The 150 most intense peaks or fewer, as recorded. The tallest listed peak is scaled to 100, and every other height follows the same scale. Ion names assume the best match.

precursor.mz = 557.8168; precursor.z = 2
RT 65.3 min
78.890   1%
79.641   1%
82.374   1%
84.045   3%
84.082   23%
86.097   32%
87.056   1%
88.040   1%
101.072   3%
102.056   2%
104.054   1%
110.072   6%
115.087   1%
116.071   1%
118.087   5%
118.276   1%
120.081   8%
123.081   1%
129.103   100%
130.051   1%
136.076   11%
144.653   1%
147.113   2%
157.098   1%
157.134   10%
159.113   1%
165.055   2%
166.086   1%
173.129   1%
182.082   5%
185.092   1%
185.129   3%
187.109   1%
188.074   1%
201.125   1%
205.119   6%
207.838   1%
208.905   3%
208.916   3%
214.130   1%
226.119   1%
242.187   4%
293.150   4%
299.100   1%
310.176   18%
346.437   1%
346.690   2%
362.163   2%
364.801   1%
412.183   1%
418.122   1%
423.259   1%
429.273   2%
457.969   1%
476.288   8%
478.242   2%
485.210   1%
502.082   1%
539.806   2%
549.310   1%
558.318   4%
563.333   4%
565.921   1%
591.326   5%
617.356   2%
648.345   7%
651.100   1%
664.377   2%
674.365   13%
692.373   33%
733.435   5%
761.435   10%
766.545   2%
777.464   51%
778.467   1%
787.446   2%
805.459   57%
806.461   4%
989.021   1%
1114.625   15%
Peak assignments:
m/z 182.082: y1
m/z 310.176: y2
m/z 423.259: y3
m/z 214.130: b2
m/z 478.242: b4
m/z 591.326: b5
m/z 692.373: b6
m/z 346.690: b6 2+
m/z 805.459: b7
m/z 293.150: y2-NH3
m/z 674.365: b6-H2O
m/z 787.446: b7-H2O
m/z 563.333: a5
m/z 664.377: a6
m/z 777.464: a7
m/z 1114.625: precursor
m/z 429.273: internal-TITI
m/z 84.082: K-NH3 immonium
m/z 86.097: L/I immonium
m/z 136.076: Y immonium
m/z 778.467: a7 isotope
m/z 806.461: b7 isotope
Best match: GRYTITIKY
Match confidence: 99%
Backbone bonds with an ion: 6 of 8; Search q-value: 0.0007; Protein: Filamin-C (FLNC, Q14315); Residues: 1608-1616

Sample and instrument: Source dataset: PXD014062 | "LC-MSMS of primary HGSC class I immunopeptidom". The specimen is from Homo sapiens. Sample conditions: material: ovarian tumor tissue; clinical group: high-grade serous ovarian carcinoma; extract: MHC class I immunoprecipitated peptides (W6/32). These are peptides measured without any protease digest. Note that the instrument was Q Exactive HF.